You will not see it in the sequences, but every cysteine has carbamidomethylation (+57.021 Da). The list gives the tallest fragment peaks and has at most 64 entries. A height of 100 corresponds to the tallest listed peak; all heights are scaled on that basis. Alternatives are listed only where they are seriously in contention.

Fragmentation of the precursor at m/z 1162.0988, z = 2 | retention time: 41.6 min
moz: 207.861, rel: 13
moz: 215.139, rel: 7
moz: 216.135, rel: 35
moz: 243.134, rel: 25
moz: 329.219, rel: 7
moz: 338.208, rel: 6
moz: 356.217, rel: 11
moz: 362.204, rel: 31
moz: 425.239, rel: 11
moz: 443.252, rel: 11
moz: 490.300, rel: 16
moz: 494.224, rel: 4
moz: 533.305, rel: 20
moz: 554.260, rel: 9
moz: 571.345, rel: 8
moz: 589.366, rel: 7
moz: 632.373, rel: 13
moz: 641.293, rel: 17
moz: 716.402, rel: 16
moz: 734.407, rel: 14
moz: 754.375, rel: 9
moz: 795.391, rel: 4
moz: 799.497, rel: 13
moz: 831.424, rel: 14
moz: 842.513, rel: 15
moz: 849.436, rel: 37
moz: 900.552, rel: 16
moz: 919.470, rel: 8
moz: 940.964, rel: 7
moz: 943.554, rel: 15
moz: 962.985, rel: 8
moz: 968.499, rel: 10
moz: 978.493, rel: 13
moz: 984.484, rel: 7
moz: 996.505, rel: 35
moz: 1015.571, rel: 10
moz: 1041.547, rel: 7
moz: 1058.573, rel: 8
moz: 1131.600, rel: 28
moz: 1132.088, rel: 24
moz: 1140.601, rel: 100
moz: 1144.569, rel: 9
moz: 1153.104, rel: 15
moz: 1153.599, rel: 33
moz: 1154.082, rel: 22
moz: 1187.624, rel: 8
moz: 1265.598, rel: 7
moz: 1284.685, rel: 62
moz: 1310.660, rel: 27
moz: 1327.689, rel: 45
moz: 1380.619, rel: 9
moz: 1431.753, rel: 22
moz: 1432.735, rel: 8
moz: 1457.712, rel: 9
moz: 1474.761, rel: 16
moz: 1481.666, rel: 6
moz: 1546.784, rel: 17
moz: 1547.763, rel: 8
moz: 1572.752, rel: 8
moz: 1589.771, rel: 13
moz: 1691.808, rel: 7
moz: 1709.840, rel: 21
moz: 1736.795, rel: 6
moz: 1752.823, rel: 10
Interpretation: ELLSKYDFPGDDTPIVK[Carbamyl]GSAK
Posterior probability: 0.90
Alternatives: -
Chemical formula: C104H163N25O35; Error: +3.7 ppm; Bond coverage: 13 of 20; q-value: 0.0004; Residues whose order the peaks leave open: E1-L2, P9-D11, P14-I15, G18-K21
Peak labels: {"y13": 1327.69, "b7": 849.44, "b8": 996.51, "internal SK": 216.14, "p-17^2": 1153.60, "y4": 362.20, "y13-17": 1310.66, "b2": 243.13, "y5": 533.31, "y14": 1474.76, "b6-18": 716.40, "y8": 842.51, "p-18^2": 1153.10, "y9": 943.55, "b7-18": 831.42, "b6": 734.41, "y6": 632.37, "y15": 1589.77, "b8-18": 978.49, "b4": 443.25, "b3": 356.22, "b4-18": 425.24, "y16": 1752.82, "internal KYDF": 554.26, "b12": 1380.62, "y14-17": 1457.71, "y10": 1058.57, "y15-17": 1572.75, "b5": 571.35, "a2": 215.14, "internal LSK": 329.22, "b11": 1265.60, "y17^2": 940.96, "y10-17": 1041.55, "b15": 1691.81, "y18^2": 984.48, "b3-18": 338.21, "b13": 1481.67, "y15^2": 795.39, "internal SKYD": 494.22}

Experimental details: The sample was taken from Burkholderia sp. H5.7(2011). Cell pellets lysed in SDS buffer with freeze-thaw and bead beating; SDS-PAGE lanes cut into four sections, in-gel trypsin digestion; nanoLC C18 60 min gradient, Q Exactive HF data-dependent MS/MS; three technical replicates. Sample details: strain: SRS-46; genome: SAMN08567954; material: cells; treatment: untreated (no uranium); dose: 0 µM uranium; time: 1 day; medium: 4 M medium with 0.04% yeast extract. The sample was digested using trypsin.